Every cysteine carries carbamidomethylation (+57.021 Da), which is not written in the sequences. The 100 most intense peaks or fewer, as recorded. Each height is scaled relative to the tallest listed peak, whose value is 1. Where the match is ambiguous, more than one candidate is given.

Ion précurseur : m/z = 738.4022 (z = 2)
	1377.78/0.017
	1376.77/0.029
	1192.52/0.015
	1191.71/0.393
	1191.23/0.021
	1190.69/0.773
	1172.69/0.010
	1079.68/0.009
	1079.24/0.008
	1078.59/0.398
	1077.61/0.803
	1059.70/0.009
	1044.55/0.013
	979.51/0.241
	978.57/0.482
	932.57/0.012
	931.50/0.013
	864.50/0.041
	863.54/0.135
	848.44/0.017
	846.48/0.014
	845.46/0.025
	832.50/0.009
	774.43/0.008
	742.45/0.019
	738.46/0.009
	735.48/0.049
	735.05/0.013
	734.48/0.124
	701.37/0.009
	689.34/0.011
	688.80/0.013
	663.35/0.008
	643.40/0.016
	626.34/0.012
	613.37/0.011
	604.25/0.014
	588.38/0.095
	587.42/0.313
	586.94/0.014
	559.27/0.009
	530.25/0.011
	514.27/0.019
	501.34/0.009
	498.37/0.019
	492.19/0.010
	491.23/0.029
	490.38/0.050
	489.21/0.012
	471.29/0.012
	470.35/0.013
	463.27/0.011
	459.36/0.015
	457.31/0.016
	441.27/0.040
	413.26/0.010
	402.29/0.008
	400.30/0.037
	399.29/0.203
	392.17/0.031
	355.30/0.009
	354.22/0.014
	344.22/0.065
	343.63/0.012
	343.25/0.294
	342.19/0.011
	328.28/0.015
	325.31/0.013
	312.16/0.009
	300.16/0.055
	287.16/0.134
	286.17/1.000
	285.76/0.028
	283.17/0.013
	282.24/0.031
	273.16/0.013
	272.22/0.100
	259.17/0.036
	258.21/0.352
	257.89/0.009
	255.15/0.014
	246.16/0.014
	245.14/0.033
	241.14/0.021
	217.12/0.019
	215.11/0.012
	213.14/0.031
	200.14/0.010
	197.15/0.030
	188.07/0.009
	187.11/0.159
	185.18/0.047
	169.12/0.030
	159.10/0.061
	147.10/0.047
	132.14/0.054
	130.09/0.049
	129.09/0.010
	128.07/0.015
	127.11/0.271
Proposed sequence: VWIVDEFPFPVK (99%)
PTMs: none
Molecular formula: C75H106N14O17
Monoisotopic mass: 1474.7860 Da
Error: +2.6 ppm
Share of listed intensity explained: 70%
Backbone bonds with an ion: 10 of 11
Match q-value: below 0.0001
Precursor neutral mass: 1474.790 Da
Order taken from the database: P10-V11
Matched peaks:
y1-NH3	130.09
y1	147.10
imm. W	159.10
a2	258.21
b2	286.17
y3	343.25
b3	399.29
b3 13C	400.30
y4	490.38
y5	587.42
y5 13C	588.38
y6	734.48
y7-H2O	845.46
y7	863.54
y7 13C	864.50
y8	978.57
y8 13C	979.51
y9	1077.61
y9 13C	1078.59
y10	1190.69
y11	1376.77
y11 13C	1377.78

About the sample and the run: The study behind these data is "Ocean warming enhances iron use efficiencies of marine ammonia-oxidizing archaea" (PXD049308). The sample under study is from Nitrosopumilus maritimus SCM1. Experimental condition: strain: SCM1; material: whole cells; medium: trace metal clean medium with 1 mM ammonia. Digestion enzyme: trypsin. The measurements were made on Orbitrap Fusion. Fragments were measured at unit resolution, so match them within 0.5 m/z.